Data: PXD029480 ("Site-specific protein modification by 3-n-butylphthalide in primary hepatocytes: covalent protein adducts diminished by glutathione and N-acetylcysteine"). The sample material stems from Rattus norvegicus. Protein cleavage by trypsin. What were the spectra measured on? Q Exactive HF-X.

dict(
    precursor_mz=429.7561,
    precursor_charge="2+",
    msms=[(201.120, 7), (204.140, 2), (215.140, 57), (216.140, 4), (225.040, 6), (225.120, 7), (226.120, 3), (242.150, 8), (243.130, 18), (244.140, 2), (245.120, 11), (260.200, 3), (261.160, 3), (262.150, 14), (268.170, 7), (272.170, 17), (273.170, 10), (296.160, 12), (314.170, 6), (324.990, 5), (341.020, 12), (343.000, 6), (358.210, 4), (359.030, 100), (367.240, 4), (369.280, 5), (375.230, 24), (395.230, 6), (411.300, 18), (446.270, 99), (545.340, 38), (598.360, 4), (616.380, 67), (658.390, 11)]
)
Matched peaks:
- y2, 262.150
- y3, 375.230
- y4, 446.270
- y5, 545.340
- y5++, 273.170
- y6, 616.380
- b2, 243.130
- b3, 314.170
- y2-H2O, 244.140
- y2-NH3, 245.120
- y3-NH3, 358.210
- y6-H2O, 598.360
- b2-H2O, 225.120
- b3-H2O, 296.160
- b4-H2O, 395.230
- a2, 215.140
- int. AVA, 242.150
Top hit: ELAVALSR [99%]
Elemental formula: C37H67N11O12
Error: +0.7 ppm
Bond coverage: 5 of 7
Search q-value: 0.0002
Specificity: one end was not made by the enzyme